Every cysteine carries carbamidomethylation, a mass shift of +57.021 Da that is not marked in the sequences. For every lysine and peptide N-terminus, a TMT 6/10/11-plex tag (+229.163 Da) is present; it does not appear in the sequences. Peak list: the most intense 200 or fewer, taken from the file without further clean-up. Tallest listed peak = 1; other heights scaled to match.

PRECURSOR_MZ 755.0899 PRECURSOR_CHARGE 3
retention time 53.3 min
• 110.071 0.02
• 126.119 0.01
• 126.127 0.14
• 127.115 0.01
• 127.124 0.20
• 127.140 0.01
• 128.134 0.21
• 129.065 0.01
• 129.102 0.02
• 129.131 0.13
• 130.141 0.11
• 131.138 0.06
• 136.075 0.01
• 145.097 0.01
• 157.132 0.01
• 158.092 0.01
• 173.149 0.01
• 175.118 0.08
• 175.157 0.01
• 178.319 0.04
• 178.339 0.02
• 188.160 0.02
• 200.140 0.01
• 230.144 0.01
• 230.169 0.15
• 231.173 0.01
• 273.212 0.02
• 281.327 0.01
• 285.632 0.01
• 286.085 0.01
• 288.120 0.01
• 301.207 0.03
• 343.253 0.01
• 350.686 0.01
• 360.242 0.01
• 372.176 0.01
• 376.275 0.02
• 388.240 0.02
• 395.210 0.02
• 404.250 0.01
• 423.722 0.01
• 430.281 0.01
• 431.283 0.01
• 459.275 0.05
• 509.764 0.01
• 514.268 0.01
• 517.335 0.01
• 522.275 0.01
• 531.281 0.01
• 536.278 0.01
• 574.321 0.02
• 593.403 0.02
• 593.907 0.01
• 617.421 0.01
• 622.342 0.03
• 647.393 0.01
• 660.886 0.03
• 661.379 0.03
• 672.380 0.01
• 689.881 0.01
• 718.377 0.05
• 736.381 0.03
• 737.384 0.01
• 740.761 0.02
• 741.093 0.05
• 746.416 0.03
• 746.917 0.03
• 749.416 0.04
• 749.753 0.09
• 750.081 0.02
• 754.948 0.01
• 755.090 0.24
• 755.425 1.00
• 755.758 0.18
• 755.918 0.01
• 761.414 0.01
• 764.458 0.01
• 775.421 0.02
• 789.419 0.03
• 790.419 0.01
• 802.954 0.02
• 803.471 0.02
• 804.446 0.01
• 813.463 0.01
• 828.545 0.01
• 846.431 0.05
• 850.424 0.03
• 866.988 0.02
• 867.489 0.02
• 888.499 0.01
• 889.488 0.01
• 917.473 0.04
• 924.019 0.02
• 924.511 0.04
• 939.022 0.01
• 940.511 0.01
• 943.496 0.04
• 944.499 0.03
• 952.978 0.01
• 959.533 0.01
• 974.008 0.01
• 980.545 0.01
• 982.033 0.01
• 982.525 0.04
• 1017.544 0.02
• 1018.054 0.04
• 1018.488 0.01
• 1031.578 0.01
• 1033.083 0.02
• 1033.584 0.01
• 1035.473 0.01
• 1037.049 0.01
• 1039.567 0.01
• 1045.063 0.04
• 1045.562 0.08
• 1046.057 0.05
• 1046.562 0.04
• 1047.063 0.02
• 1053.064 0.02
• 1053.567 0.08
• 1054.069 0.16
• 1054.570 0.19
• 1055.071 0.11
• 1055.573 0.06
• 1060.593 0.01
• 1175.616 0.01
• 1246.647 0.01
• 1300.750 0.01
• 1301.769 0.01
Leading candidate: ASAYNNLKGNLQNLER (confidence 99%)
Elemental formula: C92[13C]8H165N27[15N]2O30
Calculated mass: 2262.2486 Da
Cleavages seen: 14 of 15
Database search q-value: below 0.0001
Neutral mass: 2262.248 Da
Order taken from the database: G9-N10
Identified fragments: tag reporter = 126.119, tag reporter = 126.127, tag reporter = 127.124, tag reporter = 128.134, tag reporter = 129.131, tag reporter = 130.141, tag reporter = 131.138, imm. Y = 136.075, y(1)-NH3+ = 158.092, y(1)+ = 175.118, whole tag = 230.169, whole tag isotope = 231.173, a(1)+ = 273.212, b(1)+ = 301.207, a(2)+ = 360.242, b(2)+ = 388.240, a(3)+ = 431.283, b(3)+ = 459.275, y(4)-NH3+ = 514.268, y(4)+ = 531.281, b(4)+ = 622.342, b(8)++ = 660.886, b(5)-H2O+ = 718.377, b(5)+ = 736.381, b(5)+ isotope = 737.384, b(10)++ = 746.416, b(10)++ isotope = 746.917, p-NH3+++ = 749.416, p-NH3+++ isotope = 749.753, p-NH3+++ 2nd isotope = 750.081, p+++ = 755.090, y(11)++ = 764.458, b(11)++ = 802.954, b(6)+ = 850.424, b(12)++ = 866.988, b(12)++ isotope = 867.489, b(13)++ = 924.019, y(8)+ = 943.496, y(8)+ isotope = 944.499, b(14)++ = 980.545, y(15)++ = 982.033, b(15)++ = 1045.063, b(15)++ isotope = 1045.562, b(15)++ 2nd isotope = 1046.057, b(15)++ 3rd isotope = 1046.562, y(9)+ = 1300.750

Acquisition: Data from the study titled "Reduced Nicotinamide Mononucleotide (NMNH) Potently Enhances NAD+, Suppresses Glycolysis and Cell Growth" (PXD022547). The sample material stems from Homo sapiens. Sample conditions: material: cultured cells. Proteolysis was carried out with trypsin. Fragmentation was carried out by HCD, with Orbitrap Fusion Lumos as the instrument.